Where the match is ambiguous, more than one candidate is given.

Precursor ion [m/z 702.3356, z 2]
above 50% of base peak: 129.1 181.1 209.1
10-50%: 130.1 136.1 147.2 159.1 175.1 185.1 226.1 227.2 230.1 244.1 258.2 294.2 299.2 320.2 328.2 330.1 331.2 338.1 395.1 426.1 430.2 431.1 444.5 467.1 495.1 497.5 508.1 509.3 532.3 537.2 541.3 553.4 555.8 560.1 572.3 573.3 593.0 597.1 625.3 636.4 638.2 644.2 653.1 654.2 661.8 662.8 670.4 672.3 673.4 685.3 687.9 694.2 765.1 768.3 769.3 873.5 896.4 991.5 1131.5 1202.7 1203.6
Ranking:
#1 HAEEWDKITM[+15.9949]K, probability 99%
Formula: C61H94N16O20S
Theoretical neutral mass: 1402.6551 Da
Mass error: +1.1 ppm
Matched intensity: 37%
Protein: Amine oxidase [flavin-containing] A (Maoa, Q64133)
Location: 148-158
Measured neutral mass: 1402.657 Da
Fragment ions: 129.1 (y1-H2O), 147.2 (y1), 159.1 (imm(W)), 181.1 (a2), 209.1 (b2), 294.2 (y2), 338.1 (b3), 395.1 (y3), 467.1 (b4), 508.1 (y4), 636.4 (y5), 653.1 (b5), 768.3 (b6), 769.3 (b6 iso1), 896.4 (b7), 991.5 (b8-H2O)

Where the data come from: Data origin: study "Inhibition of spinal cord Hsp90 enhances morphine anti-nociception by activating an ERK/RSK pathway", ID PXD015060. The material is from Mus musculus. The sample: material: spinal cord lysate; extract: SDS-PAGE gel slice, in-gel trypsin digest. Note that the instrument was Orbitrap Fusion Lumos. Fragments were measured at unit resolution, so match them within 0.5 m/z.